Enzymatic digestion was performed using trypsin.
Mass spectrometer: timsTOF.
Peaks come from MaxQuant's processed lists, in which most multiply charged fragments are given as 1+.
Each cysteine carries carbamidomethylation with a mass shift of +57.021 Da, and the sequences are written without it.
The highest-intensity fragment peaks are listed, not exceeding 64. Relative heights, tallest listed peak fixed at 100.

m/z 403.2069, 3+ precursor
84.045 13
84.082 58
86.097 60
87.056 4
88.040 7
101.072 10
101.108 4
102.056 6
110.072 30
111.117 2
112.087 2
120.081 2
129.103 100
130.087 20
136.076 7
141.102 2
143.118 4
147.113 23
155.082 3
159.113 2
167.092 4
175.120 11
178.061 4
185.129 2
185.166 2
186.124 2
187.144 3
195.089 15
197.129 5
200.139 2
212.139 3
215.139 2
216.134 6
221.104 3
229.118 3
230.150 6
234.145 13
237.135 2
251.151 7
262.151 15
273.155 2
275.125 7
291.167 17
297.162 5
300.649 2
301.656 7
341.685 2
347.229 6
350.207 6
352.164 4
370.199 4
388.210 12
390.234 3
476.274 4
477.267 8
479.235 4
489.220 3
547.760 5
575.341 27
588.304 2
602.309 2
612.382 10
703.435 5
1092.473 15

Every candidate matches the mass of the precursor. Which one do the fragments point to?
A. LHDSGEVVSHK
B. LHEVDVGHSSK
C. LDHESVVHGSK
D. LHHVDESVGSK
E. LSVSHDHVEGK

Select D (LHHVDESVGSK). How many b and y ions match? 4 for A, 5 for B, 5 for C, 11 for D and 3 for E.

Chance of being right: 0.99
Ions assigned:
imm(E-H2O) 84.05
imm(K-NH3) 84.08
imm(L/I) 86.10
imm(D) 88.04
imm(K) 101.11
imm(E) 102.06
imm(H) 110.07
y1-H2O 129.10
y1-NH3 130.09
y1 147.11
y2-H2O 216.13
y2 234.15
b2 251.15
y3-H2O 273.16
y3 291.17
b5^2 301.66
y7-H2O^2 352.16
b3-H2O 370.20
b3 388.21
y4 390.23
y5 477.27
y9^2 479.24
internal-HHVD 489.22
y10^2 547.76
y6-H2O 588.30
b5 602.31